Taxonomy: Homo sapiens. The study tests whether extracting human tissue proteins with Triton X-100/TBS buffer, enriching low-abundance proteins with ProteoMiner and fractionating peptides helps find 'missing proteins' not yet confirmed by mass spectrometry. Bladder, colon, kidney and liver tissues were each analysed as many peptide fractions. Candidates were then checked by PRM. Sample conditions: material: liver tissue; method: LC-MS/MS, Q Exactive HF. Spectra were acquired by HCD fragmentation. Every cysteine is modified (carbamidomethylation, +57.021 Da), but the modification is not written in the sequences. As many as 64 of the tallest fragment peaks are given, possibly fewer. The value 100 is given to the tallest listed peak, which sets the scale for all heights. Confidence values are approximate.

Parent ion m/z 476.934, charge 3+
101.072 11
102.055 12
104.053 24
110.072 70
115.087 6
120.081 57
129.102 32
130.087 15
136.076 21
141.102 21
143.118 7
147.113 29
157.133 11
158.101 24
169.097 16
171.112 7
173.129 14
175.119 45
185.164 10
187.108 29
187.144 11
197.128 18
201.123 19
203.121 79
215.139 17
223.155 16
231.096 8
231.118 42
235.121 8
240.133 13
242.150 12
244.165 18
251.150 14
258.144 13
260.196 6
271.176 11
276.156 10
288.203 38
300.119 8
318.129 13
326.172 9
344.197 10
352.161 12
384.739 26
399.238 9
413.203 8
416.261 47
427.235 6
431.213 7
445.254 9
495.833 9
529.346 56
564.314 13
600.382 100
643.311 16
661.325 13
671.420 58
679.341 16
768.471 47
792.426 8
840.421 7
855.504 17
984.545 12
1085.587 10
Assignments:
175.119 → y1
288.203 → y2
416.261 → y3
529.346 → y4
600.382 → y5
671.420 → y6
768.471 → y7
384.739 → y7(2+)
855.504 → y8
984.545 → y9
1085.587 → y10
231.118 → b2
344.197 → b3
661.325 → b6
271.176 → y2-NH3
399.238 → y3-NH3
427.235 → b4-H2O
643.311 → b6-H2O
203.121 → a2
141.102 → internal-PA-CO
169.097 → internal-PA
187.144 → internal-IT-CO
197.128 → internal-IT-H2O
215.139 → internal-IT
231.096 → internal-TE
240.133 → internal-PAA
242.150 → internal-LQ
300.119 → internal-TES-H2O
318.129 → internal-TES
431.213 → internal-ITES
101.072 → imm. Q
102.055 → imm. E
104.053 → imm. M
Possible sequences:
1. MVITESPAALQLR, probability 99%
Chemical formula: C62H109N17O19S
Calculated monoisotopic mass: 1427.7806 Da
Explained intensity: 61%
Backbone bonds with an ion: 11 of 12
Source protein: Stomatin (STOM, P27105)
Location: 239-251
Taxon: Homo sapiens
Measured neutral mass: 1427.780 Da
Order not fixed by the main ion series: M1-V2